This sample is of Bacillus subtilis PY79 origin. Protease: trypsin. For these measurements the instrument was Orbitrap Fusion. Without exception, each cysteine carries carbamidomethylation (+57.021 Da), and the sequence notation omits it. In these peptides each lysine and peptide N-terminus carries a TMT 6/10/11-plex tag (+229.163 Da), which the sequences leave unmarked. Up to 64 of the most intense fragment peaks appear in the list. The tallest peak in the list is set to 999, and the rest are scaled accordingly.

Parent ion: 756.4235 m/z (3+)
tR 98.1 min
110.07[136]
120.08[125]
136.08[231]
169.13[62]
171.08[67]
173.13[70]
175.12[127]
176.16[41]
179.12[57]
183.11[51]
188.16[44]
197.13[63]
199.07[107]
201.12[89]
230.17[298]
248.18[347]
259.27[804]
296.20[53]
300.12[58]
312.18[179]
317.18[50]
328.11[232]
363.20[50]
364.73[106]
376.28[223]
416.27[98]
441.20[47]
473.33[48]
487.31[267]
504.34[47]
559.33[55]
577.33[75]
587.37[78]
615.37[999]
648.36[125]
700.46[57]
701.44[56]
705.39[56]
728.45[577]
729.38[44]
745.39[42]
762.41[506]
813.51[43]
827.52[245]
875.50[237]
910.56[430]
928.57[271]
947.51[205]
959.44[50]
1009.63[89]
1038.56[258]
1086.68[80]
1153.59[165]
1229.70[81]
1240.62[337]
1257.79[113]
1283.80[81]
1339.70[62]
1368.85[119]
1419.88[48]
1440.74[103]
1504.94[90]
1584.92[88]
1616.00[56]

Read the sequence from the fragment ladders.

Precursor: m/z 756.4235; charge: 3+; neutral mass: 2266.249 Da.

Starting from water plus a proton (19.018), the y series reads from the C-terminus:
y1 175.12: +156.10 = R
y3 363.20: +188.08 = tentatively G + M, or S + T, order unknown
y5 577.33: +214.13 = tentatively L/I + T, order unknown
y6 705.39: +128.06 = Q
y7 762.41: +57.02 = G
y8 875.50: +113.09 = L/I
y9 1038.56: +163.06 = Y
y10 1153.59: +115.03 = D
y11 1240.62: +87.03 = S
y12 1339.70: +99.08 = V
y13 1440.74: +101.04 = T
Mass difference, last y ion to MH+: 826.52 = residues left unassigned

b series, reading in from the N-terminus, initial value a proton (1.007):
b2 416.27: +415.26 = tentatively S + V, after taking off the terminal +229.16, order unknown
b3 487.31: +71.04 = A
b4 615.37: +128.06 = Q
b5 728.45: +113.08 = L/I
b6 827.52: +99.07 = V
b7 928.57: +101.05 = T
b? 1229.70: +301.13 = residues left unassigned

Partial sequence: <415.26>AQLVTVSDYLGQ<214.13><188.08>R. Any L could be I.

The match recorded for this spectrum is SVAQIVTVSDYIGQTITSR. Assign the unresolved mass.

415.26 Da is [+229.1629]-SV, whose residues add up to 415.263.
214.13 Da is TI, whose residues add up to 214.132.
188.08 Da is TS, whose residues add up to 188.080.
Peptide mass: 2266.237 Da (calculated).

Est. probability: 99%
Annotated peaks: {"136.08": "Imm-Y", "173.13": "internal-VT-CO", "175.12": "y1", "183.11": "internal-VT-H2O", "201.12": "internal-VT", "230.17": "whole tag", "363.20": "y3", "416.27": "b2", "487.31": "b3", "577.33": "y5", "587.37": "a4", "615.37": "b4", "700.46": "a5", "705.39": "y6", "728.45": "b5", "745.39": "y7-NH3", "762.41": "y7", "827.52": "b6", "875.50": "y8", "910.56": "b7-H2O", "928.57": "b7", "1009.63": "b8-H2O", "1038.56": "y9", "1153.59": "y10", "1229.70": "b10", "1240.62": "y11", "1339.70": "y12", "1440.74": "y13"}